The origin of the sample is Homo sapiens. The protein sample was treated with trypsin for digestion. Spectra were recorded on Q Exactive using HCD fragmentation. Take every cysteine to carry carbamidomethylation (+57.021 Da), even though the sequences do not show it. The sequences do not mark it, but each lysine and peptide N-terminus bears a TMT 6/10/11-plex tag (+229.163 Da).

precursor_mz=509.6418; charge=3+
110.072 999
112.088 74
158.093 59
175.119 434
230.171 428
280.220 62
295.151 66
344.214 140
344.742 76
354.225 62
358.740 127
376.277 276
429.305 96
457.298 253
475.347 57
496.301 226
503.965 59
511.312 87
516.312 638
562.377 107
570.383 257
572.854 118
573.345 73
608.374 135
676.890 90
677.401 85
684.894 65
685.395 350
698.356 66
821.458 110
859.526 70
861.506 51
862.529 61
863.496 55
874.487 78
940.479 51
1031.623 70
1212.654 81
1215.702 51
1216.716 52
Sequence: KELSDIAHR (0.99)
Theoretical neutral mass: 1525.8982 Da; Precursor error: +3.5 ppm; Share of listed intensity explained: 56%; Bonds covered: 7 of 8; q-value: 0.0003; Source protein: Fructose-bisphosphate aldolase A (ALDOA, P04075); Measured neutral mass: 1525.904 Da; Stretches of unproven order: S4-D5
Annotated peaks: 110.072 = immonium H, 112.088 = immonium R-NH3, 158.093 = y1-NH3, 175.119 = y1, 230.171 = cleaved tag, 295.151 = y2-NH3, 358.740 = b2++, 496.301 = y4, 503.965 = p-NH3+++, 516.312 = b5++, 572.854 = b6++, 608.374 = b7++, 698.356 = y6, 940.479 = y8, 1031.623 = b5